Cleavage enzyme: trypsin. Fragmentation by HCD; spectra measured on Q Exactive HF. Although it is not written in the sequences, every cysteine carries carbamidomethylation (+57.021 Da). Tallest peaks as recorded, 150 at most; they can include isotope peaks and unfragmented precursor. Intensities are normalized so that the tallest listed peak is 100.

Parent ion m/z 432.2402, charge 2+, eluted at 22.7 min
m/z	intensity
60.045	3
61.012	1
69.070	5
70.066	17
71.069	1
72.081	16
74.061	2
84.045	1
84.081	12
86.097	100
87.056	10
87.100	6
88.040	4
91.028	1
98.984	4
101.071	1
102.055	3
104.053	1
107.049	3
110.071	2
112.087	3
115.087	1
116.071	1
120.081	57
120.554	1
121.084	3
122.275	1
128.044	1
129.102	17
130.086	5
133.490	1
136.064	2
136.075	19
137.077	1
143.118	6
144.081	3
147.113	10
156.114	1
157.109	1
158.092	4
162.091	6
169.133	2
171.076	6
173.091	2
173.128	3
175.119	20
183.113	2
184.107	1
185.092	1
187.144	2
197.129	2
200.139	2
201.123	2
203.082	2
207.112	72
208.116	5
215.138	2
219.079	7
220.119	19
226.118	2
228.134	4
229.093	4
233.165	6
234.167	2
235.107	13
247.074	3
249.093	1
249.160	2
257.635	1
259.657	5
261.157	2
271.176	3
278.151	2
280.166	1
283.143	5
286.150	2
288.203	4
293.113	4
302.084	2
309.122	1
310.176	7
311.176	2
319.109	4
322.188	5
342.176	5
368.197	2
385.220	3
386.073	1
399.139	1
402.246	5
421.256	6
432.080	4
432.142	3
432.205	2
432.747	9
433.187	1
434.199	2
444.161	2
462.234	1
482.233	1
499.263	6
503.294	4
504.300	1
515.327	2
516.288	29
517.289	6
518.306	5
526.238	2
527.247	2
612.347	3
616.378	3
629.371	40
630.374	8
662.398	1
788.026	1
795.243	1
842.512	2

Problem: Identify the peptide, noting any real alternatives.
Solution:
  SFINNLR [0.98]

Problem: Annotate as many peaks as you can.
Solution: {"60.05": "a1", "86.10": "Imm-L/I", "87.06": "Imm-N", "87.10": "Imm-L/I 13C", "112.09": "Imm-R-NH3", "120.08": "Imm-F", "121.08": "Imm-F 13C", "157.11": "y1-H2O", "158.09": "y1-NH3", "175.12": "y1", "200.14": "internal IN-CO", "207.11": "a2", "208.12": "a2 13C", "228.13": "internal IN", "229.09": "internal NN", "233.17": "internal FI-CO", "234.17": "internal FI-CO 13C", "235.11": "b2", "261.16": "internal FI", "271.18": "y2-NH3", "288.20": "y2", "342.18": "internal INN", "385.22": "y3-NH3", "402.25": "y3", "462.23": "b4", "499.26": "y4-NH3", "516.29": "y4", "517.29": "y4 13C", "612.35": "y5-NH3", "629.37": "y5", "630.37": "y5 13C"}

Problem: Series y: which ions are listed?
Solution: y1, y2, y3, y4 and y5.

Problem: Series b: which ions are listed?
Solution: b2 and b4.

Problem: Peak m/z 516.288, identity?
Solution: m/z 516.288 corresponds to y4, i.e. the last 4 residues (NNLR), charge 1+.